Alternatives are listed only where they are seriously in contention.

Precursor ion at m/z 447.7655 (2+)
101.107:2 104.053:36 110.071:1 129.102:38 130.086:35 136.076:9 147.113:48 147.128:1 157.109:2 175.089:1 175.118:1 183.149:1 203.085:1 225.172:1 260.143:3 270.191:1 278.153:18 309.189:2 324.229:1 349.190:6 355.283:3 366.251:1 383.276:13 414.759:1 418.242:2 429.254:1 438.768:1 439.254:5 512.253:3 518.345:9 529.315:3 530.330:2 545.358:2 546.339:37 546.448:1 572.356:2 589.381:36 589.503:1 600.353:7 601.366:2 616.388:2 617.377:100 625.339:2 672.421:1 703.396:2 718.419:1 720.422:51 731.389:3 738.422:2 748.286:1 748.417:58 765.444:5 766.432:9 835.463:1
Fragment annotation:
m/z 147.113: y1
m/z 278.153: y2
m/z 349.190: y3
m/z 512.253: y4
m/z 625.339: y5
m/z 738.422: y6
m/z 270.191: b2
m/z 383.276: b3
m/z 546.339: b4
m/z 617.377: b5
m/z 309.189: b5^2
m/z 748.417: b6
m/z 129.102: y1-18
m/z 130.086: y1-17
m/z 260.143: y2-18
m/z 366.251: b3-17
m/z 529.315: b4-17
m/z 600.353: b5-17
m/z 731.389: b6-17
m/z 355.283: a3
m/z 518.345: a4
m/z 589.381: a5
m/z 720.422: a6
m/z 439.254: precursor-17^2
m/z 175.089: internal AM-28
m/z 203.085: internal AM
m/z 101.107: imm K
m/z 104.053: imm M
m/z 136.076: imm Y
Best hit: RILYAMK
How sure: 0.99
Modifications: none | Mass error: +0.8 ppm | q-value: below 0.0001 | Protein match: DNA topoisomerase (ATP-hydrolyzing) (Amuc_1286, B2URM6) | Protein's organism: Akkermansia muciniphila | Order taken from the database: none

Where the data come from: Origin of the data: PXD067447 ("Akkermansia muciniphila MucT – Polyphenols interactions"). The sample analysed here came from Akkermansia muciniphila ATCC BAA-835. Sample details: strain: MucT (ATCC BAA-835); material: cells; medium: basal medium; treatment: vehicle control; time: 12 h. The digesting enzyme was trypsin. Acquisition details: instrument Orbitrap Exploris 480, fragmentation HCD.